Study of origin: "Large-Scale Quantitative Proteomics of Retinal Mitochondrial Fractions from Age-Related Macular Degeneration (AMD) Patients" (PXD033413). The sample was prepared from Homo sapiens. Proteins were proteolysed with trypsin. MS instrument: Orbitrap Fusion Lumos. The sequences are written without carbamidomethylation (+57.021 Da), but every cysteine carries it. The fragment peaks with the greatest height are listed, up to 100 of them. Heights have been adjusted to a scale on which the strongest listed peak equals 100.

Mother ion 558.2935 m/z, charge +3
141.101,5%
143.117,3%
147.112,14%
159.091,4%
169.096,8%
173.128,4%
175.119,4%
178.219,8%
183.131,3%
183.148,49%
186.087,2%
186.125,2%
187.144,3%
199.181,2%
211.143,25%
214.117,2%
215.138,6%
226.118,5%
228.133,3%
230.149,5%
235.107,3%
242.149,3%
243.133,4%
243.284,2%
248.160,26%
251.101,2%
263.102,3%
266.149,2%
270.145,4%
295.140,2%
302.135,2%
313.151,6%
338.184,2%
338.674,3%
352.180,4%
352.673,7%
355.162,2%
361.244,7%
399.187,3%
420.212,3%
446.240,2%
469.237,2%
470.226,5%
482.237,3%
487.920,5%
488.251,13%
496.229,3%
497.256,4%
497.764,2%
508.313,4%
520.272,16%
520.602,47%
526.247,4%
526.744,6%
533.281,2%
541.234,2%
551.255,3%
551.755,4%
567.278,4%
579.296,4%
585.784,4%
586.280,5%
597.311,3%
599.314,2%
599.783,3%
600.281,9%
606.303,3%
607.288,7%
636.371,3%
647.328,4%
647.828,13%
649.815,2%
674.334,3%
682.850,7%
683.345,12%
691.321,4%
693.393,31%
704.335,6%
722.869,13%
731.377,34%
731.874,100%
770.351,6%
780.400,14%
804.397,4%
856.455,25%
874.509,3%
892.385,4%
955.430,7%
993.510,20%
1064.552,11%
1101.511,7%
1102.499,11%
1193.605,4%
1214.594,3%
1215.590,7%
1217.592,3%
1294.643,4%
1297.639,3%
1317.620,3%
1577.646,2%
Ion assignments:
mz,ion
147.112,y1 +K
248.160,y2 +T
361.244,y3 +L
508.313,y4 +F
636.371,y6 +GA
693.393,y7 +G
856.455,y8 +Y
993.510,y9 +H
497.256,y9++
1064.552,y10 +A
1193.605,y11 +Q[Deamidated]
597.311,y11++
1294.643,y12 +T
647.828,y12++
683.345,y13++ +A
731.874,y14++ +P
780.400,y15++ +P
520.602,y15+++
211.143,b2 +LP
230.149,y2-H2O
420.212,y8-NH3++
488.251,y9-H2O++
674.334,y13-H2O++
722.869,y14-H2O++
482.237,b9-NH3++
183.148,a2
141.101,PA-CO internal
169.096,PA internal
186.087,GGA internal
187.144,LT-CO internal
215.138,LT internal
266.149,PPA internal
270.145,PAT internal
302.135,ATQ[Deamidated] internal
399.187,PATQ[Deamidated] internal
470.226,PATQ[Deamidated]A internal
567.278,PPATQ[Deamidated]A internal
Hits:
#1 LPPATQ[Deamidated]AHYGGAFLTK	secure
Theoretical neutral mass: 1671.8621 Da | Mass error: -2.0 ppm | Intensity explained: 63% | Cleavages seen: 14 of 15 | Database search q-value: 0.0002 | From protein: Retinol dehydrogenase 5 (RDH5, Q92781) | Residues: 229-244 | Taxon: Homo sapiens | Order taken from the database: G11-A12